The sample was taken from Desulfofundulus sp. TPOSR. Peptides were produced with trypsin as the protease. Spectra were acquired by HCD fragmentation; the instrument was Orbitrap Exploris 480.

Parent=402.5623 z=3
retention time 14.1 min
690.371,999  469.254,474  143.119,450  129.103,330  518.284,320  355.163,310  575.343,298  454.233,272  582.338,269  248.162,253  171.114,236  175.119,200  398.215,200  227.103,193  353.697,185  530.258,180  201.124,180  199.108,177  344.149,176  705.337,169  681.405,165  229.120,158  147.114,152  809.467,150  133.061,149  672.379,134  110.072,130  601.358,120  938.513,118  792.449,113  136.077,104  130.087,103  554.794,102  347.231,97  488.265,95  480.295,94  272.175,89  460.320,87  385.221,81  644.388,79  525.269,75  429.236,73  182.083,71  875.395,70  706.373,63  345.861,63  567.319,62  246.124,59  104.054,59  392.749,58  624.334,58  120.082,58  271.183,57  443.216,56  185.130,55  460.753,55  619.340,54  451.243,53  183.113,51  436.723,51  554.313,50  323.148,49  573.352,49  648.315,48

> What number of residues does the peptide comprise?
It contains 12 residues.

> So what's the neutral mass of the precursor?
Neutral mass = 3 × (m/z − 1.00728) = 1204.665 Da.

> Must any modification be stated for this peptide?
The answer is no.

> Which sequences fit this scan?
- VAPEQVLAGGHK: 0.99

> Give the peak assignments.
y5 at 469.254, a2 at 143.119, y1-18 at 129.103, y10^2+ at 518.284, int(PEQ) at 355.163, int(PEQV) at 454.233, y6 at 582.338, b2 at 171.114, y4 at 398.215, y7 at 681.405, y1 at 147.114, y8 at 809.467, immonium H at 110.072, y9 at 938.513, y8-17 at 792.449, y1-17 at 130.087, b5 at 525.269, y10^3+ at 345.861, int(PEQVL) at 567.319, b6 at 624.334, y9-18^2+ at 460.753, int(AGGH) at 323.148